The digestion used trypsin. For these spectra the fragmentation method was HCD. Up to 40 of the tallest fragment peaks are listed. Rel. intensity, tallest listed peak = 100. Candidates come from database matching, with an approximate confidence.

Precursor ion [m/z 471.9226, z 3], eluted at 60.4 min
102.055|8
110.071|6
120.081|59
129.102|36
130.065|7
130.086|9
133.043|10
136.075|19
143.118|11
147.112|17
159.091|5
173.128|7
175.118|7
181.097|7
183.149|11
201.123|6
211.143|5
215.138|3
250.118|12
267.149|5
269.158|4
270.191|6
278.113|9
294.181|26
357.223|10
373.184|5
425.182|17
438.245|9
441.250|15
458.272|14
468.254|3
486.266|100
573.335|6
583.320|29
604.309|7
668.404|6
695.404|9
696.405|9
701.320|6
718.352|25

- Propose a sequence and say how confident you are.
  1) RISEPINYFFK (99%)

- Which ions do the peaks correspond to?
  486.266 (b4); 120.081 (Imm-F); 129.102 (y1-H2O); 583.320 (b5); 294.181 (y2); 718.352 (y5); 136.075 (Imm-Y); 147.112 (y1); 425.182 (internal-NYF); 441.250 (y3); 458.272 (a4); 250.118 (internal-NY-CO); 183.149 (internal-PI-CO); 357.223 (b3); 130.086 (y1-NH3); 696.405 (b6); 278.113 (internal-NY); 102.055 (Imm-E); 173.128 (internal-IS-CO); 604.309 (y4); 270.191 (b2); 201.123 (internal-IS); 701.320 (y5-NH3); 668.404 (a6); 211.143 (internal-PI); 468.254 (b4-H2O)

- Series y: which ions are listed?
  y1, y2, y3, y4 and y5.

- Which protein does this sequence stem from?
  Dynein axonemal heavy chain 8 (DNAH8, Q96JB1), residues 527 to 537.

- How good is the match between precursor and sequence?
  Taking 471.9224 as the calculated m/z, the error equals +0.5 ppm.

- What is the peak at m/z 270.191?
  For m/z 270.191, the assignment is b2: the first 2 residues (RI), charge 1+.